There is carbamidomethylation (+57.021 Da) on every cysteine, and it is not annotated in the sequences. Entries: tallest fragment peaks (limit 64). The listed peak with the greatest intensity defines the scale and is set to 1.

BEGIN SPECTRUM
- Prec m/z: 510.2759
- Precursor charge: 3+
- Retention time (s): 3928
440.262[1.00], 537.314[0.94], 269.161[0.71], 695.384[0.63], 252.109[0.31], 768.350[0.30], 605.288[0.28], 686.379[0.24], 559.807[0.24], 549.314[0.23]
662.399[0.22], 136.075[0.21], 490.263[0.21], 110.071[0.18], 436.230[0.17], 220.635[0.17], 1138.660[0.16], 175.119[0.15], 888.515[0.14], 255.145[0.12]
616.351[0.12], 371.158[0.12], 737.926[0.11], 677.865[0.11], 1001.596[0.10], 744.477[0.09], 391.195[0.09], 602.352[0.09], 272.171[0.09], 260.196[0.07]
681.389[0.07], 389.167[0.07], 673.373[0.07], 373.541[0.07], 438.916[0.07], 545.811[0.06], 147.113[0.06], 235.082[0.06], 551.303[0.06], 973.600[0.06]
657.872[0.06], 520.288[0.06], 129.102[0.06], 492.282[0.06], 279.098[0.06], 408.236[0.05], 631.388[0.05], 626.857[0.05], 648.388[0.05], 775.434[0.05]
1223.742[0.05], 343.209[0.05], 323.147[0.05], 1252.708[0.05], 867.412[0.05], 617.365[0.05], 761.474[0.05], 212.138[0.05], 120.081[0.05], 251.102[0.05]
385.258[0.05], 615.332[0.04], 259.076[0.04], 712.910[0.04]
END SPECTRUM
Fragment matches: y1 +R 175.119, y3 +TD 391.195, y4 +V 490.263, y5 +D 605.288, y6 +Y 768.350, y7 +V 867.412, b4 323.147, b5 +I 436.230, b6 +I 549.314, b7 +I 662.399, b8 +V 761.474, b10^2 +YD 520.288, b13^2 +VTD 677.865, a5 408.236, immonium H 110.071, immonium Y 136.075
Interpretation: GAHGIIIVYDVTDR, probability 99%
PTMs: none
Theoretical neutral mass: 1527.8045 Da
Error: +0.9 ppm
Explained intensity: 25%
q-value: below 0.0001
Protein: Small GTP binding protein rab1a, putative (TGME49_214770, A0A125YLS2)
Position in protein: 80-93
Precursor neutral mass: 1527.806 Da
Stretches of unproven order: G1-G4, T12-D13

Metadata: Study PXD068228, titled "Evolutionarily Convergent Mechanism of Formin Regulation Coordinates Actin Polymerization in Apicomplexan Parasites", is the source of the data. Taxon: Toxoplasma gondii ME49. Sample conditions: strain: ME49; extract: in-gel tryptic digest. The peptides come from proteins digested with trypsin. Mass spectrometer: Orbitrap Eclipse.